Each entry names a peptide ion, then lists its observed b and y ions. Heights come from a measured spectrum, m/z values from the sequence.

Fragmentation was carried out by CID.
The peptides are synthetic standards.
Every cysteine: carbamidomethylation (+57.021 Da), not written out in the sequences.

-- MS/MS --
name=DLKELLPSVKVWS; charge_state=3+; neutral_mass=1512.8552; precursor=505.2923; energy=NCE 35
Peak m/z | norm. int. | assignment
179.110 | 1 | b3++
229.118 | 3 | b2
260.150 | 1 | y4++
292.129 | 2 | y2
300.174 | 1 | b5++
309.684 | 1 | y5++
353.200 | 1 | y6++
356.716 | 25 | b6++
357.213 | 25 | b3
391.198 | 1 | y3
401.727 | 100 | y7++
405.242 | 5 | b7++
448.758 | 5 | b8++
458.269 | 2 | y8++
486.256 | 13 | b4
498.292 | 1 | b9++
519.293 | 3 | y4
562.340 | 1 | b10++
579.332 | 1 | y10++
599.340 | 22 | b5
611.874 | 4 | b11++
618.361 | 2 | y5
643.379 | 6 | y11++
699.921 | 1 | y12++
704.914 | 9 | b12++
705.393 | 12 | y6
712.424 | 72 | b6
802.446 | 16 | y7
809.477 | 1 | b7
896.509 | 1 | b8
915.530 | 1 | y8
995.577 | 1 | b9
1123.672 | 1 | b10

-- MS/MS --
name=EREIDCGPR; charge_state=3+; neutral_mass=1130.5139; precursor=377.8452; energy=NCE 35
Peak m/z | norm. int. | assignment
136.589 | 18 | y2++
143.579 | 3 | b2++
165.100 | 5 | y3++
175.119 | 35 | y1
208.100 | 2 | b3++
245.116 | 42 | y4++
264.642 | 16 | b4++
272.172 | 47 | y2
286.151 | 7 | b2
302.629 | 35 | y5++
322.156 | 27 | b5++
329.193 | 100 | y3
359.171 | 94 | y6++
402.171 | 23 | b6++
415.194 | 32 | b3
423.692 | 21 | y7++
430.682 | 25 | b7++
479.208 | 25 | b8++
489.224 | 65 | y4
501.743 | 31 | y8++
528.278 | 15 | b4
604.251 | 9 | y5
643.305 | 7 | b5
717.335 | 1 | y6
803.335 | 1 | b6

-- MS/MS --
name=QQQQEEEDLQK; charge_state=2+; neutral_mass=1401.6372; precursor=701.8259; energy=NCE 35
Peak m/z | norm. int. | assignment
257.124 | 22 | b2
275.171 | 15 | y2
385.183 | 9 | b3
388.255 | 28 | y3
445.709 | 1 | y7++
503.282 | 64 | y4
509.738 | 2 | y8++
513.242 | 4 | b4
573.767 | 31 | y9++
632.325 | 68 | y5
637.797 | 4 | y10++
642.284 | 5 | b5
761.368 | 100 | y6
771.327 | 3 | b6
890.410 | 88 | y7
900.369 | 5 | b7
1015.396 | 8 | b8
1018.469 | 40 | y8
1128.480 | 8 | b9
1146.527 | 19 | y9
1256.539 | 7 | b10
1274.586 | 1 | y10